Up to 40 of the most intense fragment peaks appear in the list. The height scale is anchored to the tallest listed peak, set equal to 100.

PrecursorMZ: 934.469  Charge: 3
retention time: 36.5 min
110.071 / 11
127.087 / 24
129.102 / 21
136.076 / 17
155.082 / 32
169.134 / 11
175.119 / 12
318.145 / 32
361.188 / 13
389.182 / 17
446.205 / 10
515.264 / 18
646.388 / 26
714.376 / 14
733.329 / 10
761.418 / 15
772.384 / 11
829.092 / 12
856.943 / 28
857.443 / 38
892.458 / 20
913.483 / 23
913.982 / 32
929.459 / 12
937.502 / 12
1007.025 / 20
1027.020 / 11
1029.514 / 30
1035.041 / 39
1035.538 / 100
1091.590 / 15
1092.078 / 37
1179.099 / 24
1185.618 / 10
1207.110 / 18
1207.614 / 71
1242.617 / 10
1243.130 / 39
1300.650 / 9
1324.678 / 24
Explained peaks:
| m/z | ion |
|---|---|
| 110.071 | immonium H |
| 127.087 | a2 |
| 136.076 | immonium Y |
| 155.082 | b2 |
| 175.119 | y1 |
| 318.145 | b3 |
| 361.188 | a4 |
| 389.182 | b4 |
| 446.205 | b5 |
| 515.264 | y9^2 |
| 646.388 | y6 |
| 714.376 | y13^2 |
| 733.329 | b7 |
| 761.418 | y7 |
| 856.943 | y16^2 |
| 857.443 | y16^2 isotope |
| 892.458 | y8 |
| 913.483 | y17^2 |
| 913.982 | y17^2 isotope |
| 1029.514 | y9 |
| 1035.041 | y19^2 |
| 1207.110 | y22^2 |
Proposed sequence: GPYAGC[Propionamide]IGWLGLDKNGVHMDSGITIR (75%) / anything else (25%)
Neutral mass: 2800.385 Da

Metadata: Species sampled: Akkermansia muciniphila ATCC BAA-835. The proteins had been digested by trypsin. Setup: Orbitrap Exploris 480, HCD.